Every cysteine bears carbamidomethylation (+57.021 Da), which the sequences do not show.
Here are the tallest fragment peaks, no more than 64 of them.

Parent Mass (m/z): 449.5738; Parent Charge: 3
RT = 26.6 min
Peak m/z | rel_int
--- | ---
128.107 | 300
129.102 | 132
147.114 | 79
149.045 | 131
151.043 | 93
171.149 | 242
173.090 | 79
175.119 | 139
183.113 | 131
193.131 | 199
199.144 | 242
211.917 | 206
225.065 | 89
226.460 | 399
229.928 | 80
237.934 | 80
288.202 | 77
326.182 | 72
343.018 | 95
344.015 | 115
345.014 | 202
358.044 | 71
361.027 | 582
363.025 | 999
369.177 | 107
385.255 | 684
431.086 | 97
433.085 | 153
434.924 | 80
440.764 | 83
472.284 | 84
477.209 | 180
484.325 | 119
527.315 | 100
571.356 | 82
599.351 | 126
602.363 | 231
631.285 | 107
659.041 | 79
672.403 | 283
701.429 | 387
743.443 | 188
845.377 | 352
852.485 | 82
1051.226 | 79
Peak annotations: 175.119 (y1 +R) | 288.202 (y2 +L) | 385.255 (y3 +P) | 193.131 (y3++) | 484.325 (y4 +V) | 599.351 (y5 +D) | 852.485 (y8 +PGV) | 477.209 (b4-H2O) | 631.285 (b6-H2O) | 845.377 (b8-H2O) | 369.177 (internal PGVD)
Top hit: EVEHPGVDVPLR (near certain)
Molecular formula: C59H95N17O19 | Monoisotopic mass: 1345.6990 Da | Precursor mass error: +0.4 ppm | Explained intensity: 25% | Cleavages seen: 6 of 11 | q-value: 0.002 | Precursor neutral mass: 1345.700 Da | Order taken from the database: E1-H4, P5-V7

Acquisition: Sample details: organism: Mycobacterium smegmatis; material: cell lysate immunoprecipitate; treatment: anti-FLAG pull-down; time: 12 h growth. The proteins were cleaved with trypsin. MS/MS on orbitrap, fragmentation by HCD.